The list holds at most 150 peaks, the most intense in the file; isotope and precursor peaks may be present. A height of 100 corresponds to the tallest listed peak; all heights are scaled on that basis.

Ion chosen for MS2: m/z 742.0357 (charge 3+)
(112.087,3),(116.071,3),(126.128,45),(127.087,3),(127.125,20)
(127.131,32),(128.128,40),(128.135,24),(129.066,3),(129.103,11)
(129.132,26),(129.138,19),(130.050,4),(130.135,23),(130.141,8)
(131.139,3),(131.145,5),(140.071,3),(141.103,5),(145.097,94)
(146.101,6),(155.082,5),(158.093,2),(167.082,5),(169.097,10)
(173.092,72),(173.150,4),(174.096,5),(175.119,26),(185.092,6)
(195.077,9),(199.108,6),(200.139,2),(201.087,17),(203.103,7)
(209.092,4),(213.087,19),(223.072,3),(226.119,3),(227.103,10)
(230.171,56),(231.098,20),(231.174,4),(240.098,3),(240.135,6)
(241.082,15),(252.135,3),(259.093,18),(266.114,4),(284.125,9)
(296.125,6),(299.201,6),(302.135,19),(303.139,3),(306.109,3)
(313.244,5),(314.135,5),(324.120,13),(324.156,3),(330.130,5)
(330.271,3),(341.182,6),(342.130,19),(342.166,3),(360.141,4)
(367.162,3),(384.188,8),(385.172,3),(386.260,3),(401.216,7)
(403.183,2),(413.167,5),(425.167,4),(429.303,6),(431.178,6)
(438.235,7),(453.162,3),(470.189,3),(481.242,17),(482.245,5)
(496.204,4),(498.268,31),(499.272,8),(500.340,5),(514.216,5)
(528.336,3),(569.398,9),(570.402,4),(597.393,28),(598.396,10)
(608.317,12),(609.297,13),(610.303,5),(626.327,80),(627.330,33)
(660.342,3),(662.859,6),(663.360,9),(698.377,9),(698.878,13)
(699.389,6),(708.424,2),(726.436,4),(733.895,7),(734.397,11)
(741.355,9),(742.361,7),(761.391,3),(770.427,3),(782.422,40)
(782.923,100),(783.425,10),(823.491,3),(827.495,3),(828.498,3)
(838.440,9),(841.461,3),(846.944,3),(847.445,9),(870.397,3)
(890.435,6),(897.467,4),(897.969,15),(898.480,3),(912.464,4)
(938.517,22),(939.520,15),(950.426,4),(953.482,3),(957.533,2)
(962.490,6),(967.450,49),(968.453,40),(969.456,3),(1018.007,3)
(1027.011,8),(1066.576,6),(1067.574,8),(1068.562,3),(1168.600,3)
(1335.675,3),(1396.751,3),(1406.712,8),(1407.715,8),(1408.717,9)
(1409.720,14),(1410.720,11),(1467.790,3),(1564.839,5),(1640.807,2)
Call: TAEETEPAAK[TMT6plex]PEDQPPER
Certainty: very high, 99%
Mass error: -0.2 ppm | Intensity explained: 72% | Bonds covered: 14 of 17 | Residues whose order the peaks leave open: T1-A2, E12-D13, P16-E17
Peak annotations: a(2)+ = 145.097 | y(5)+ = 626.327 | b(2)+ = 173.092 | whole tag = 230.171 | y(8)+ = 967.450 | tag reporter = 126.128 | tag reporter = 128.128 | y(12)++ = 782.422 | y(8)+ 13C = 968.453 | y(5)+ 13C = 627.330 | tag reporter = 127.131 | y(4)+ = 498.268 | internal PAAK[TMT6plex] = 597.393 | y(1)+ = 175.119 | tag reporter = 129.132 | tag reporter = 128.135 | tag reporter = 130.135 | tag reporter = 127.125 | internal ET = 231.098 | internal ET-H2O = 213.087 | b(3)+ = 302.135 | tag reporter = 129.138 | internal PED = 342.130 | internal EE = 259.093 | y(4)-NH3+ = 481.242 | internal AE = 201.087 | internal EE-H2O = 241.082 | internal PED-H2O = 324.120 | y(10)++ 13C = 698.878 | y(5)-NH3+ = 609.297 | y(5)-H2O+ = 608.317 | y(11)++ 13C = 734.397 | internal PA = 169.097 | internal EP = 227.103 | internal PAAK[TMT6plex] 13C = 598.396 | y(9)++ 13C = 663.360 | y(10)++ = 698.377 | b(3)-H2O+ = 284.125 | y(4)+ 13C = 499.272 | y(3)-NH3+ = 384.188 | tag reporter = 130.141 | y(3)+ = 401.216 | y(11)++ = 733.895 | internal ET-CO = 203.103 | y(9)++ = 662.859 | a(2)+ 13C = 146.101 | b(4)+ = 431.178 | internal EP-CO = 199.108 | internal K[TMT6plex]PED = 699.389 | internal PAA = 240.135 | internal AK[TMT6plex] = 429.303 | internal AEE = 330.130 | internal PA-CO = 141.103 | b(2)-H2O+ = 155.082 | internal AAK[TMT6plex] = 500.340 | b(4)-H2O+ = 413.167 | b(2)+ 13C = 174.096 | y(4)-NH3+ 13C = 482.245 | tag reporter = 131.145 | b(5)-H2O+ = 514.216 | y(5)-NH3+ 13C = 610.303 | y(14)++ = 897.467 | whole tag 13C = 231.174 | y(8)-NH3+ = 950.426 | internal EET = 360.141 | internal EP-H2O = 209.092 | y(13)++ = 846.944 | internal PEDQ = 470.189 | y(15)-NH3++ = 953.482 | y(8)+ 13C2 = 969.456 | internal PAAK[TMT6plex]PE = 823.491 | internal QP = 226.119 | y(7)+ = 870.397 | internal PPE = 324.156 | tag reporter = 131.139 | b(3)+ 13C = 303.139 | imm R-NH3 = 112.087 | y(1)-NH3+ = 158.093 | a(4)+ = 403.183

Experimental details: The sample is from Drosophila melanogaster. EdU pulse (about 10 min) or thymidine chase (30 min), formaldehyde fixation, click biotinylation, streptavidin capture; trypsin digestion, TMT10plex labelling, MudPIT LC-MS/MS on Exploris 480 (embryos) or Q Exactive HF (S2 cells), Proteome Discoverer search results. Recorded for this sample: extract: iPOND streptavidin pull-down of EdU-labelled nascent chromatin; multiplexed conditions: EdU pulse and thymidine chase replicates. Digest: trypsin. Peptides were fragmented with HCD.